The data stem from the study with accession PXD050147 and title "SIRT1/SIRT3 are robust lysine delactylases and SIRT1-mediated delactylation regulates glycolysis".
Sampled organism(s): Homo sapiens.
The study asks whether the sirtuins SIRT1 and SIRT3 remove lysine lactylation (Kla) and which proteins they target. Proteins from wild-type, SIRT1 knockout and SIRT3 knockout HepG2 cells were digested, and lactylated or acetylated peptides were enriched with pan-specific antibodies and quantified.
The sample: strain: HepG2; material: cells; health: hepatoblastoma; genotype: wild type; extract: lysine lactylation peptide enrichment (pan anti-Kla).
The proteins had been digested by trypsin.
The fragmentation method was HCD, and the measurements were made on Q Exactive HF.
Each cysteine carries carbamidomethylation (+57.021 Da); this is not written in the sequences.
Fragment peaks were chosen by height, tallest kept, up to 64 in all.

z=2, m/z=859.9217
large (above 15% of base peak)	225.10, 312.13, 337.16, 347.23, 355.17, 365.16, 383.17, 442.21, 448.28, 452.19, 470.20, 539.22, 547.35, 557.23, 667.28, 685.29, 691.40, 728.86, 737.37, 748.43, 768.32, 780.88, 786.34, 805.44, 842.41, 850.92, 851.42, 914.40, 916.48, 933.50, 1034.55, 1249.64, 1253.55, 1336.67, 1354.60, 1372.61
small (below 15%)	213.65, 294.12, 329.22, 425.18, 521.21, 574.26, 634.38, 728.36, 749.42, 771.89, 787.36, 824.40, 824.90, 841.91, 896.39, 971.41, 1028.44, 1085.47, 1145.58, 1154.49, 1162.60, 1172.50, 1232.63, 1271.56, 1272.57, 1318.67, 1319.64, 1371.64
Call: ASSHSSQTQGGGSVTK[+72.0211]K
Probability correct: 0.90
Calculated mass: 1717.8231 Da; Precursor error: +3.3 ppm; Taxon: Homo sapiens; Observed mass: 1717.829 Da; Order not fixed by the main ion series: K16-K17
Fragment annotation:
347.23  y2
448.28  y3
851.42  precursor-NH3^2
470.20  b5
1336.67  y13
383.17  b4
1034.55  y10
805.44  y8
850.92  precursor-H2O^2
355.17  a4
1249.64  y12
737.37  y14^2
225.10  int. SH
685.29  b7
365.16  b4-H2O
452.19  b5-H2O
916.48  y9-NH3
539.22  b6-H2O
914.40  b9
667.28  b7-H2O
1354.60  b15-H2O
780.88  y15^2
547.35  y4
768.32  b8-H2O
933.50  y9
728.86  y14-NH3^2
786.34  b8
442.21  a5
557.23  b6
748.43  y7
1372.61  b15
691.40  y6
312.13  int. SSH
1253.55  b14-H2O
728.36  y14-H2O^2
1172.50  b13
1162.60  y11
329.22  y2-H2O
634.38  y5
1272.57  b14+i
896.39  b9-H2O
771.89  y15-H2O^2
1028.44  b11
824.90  y16^2+i
1271.56  b14
1145.58  y11-NH3
1319.64  y13-NH3
1154.49  b13-H2O
1232.63  y12-NH3
971.41  b10
1318.67  y13-H2O
824.40  y16^2
1085.47  b12
294.12  int. SSH-H2O